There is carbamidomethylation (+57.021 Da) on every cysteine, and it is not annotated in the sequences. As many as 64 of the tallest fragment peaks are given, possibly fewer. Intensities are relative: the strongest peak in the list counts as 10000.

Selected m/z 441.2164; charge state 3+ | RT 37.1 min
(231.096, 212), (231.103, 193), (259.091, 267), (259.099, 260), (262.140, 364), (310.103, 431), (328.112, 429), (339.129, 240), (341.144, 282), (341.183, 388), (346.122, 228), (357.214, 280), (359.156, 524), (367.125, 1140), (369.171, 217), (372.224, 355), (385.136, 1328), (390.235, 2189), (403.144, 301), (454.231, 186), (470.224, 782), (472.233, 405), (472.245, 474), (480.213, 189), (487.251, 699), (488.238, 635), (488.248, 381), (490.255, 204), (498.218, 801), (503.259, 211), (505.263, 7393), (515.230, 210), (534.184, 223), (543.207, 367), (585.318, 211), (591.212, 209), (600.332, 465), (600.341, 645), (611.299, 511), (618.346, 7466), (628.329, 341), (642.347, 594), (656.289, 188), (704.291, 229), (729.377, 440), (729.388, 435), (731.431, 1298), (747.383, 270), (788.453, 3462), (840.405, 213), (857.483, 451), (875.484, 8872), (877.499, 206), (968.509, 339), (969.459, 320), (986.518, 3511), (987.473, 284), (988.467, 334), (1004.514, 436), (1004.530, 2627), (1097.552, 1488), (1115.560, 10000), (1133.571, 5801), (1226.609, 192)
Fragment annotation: {"231.096": "internal-EE-CO", "259.091": "internal-EE", "262.140": "y2+", "328.112": "internal-EES-H2O", "346.122": "internal-EES", "357.214": "y6-H2O++", "359.156": "internal-DKD", "372.224": "y3-H2O+", "390.235": "y3+", "403.144": "internal-EESG", "487.251": "y4-H2O+", "488.238": "y4-NH3+", "505.263": "y4+", "534.184": "b5+", "591.212": "b6+", "600.332": "y5-H2O+", "618.346": "y5+", "704.291": "b7+", "731.431": "y6+", "788.453": "y7+", "875.484": "y8+", "986.518": "y9-H2O+", "1004.530": "y9+", "1115.560": "y10-H2O+", "1133.571": "y10+"}
Candidate sequences:
  GMEESGLIDKDK	confident
Modifications: none
Calculated monoisotopic mass: 1320.6231 Da
Error: +3.2 ppm
Explained intensity: 78%
Cleavages seen: 9 of 11
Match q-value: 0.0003
Protein: Internal (Core) protein (A0A6M4B765)
Residues: 339-350

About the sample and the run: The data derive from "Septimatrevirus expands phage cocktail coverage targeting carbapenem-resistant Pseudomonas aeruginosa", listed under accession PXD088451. The digestion used trypsin. Instrument for these spectra: timsTOF HT.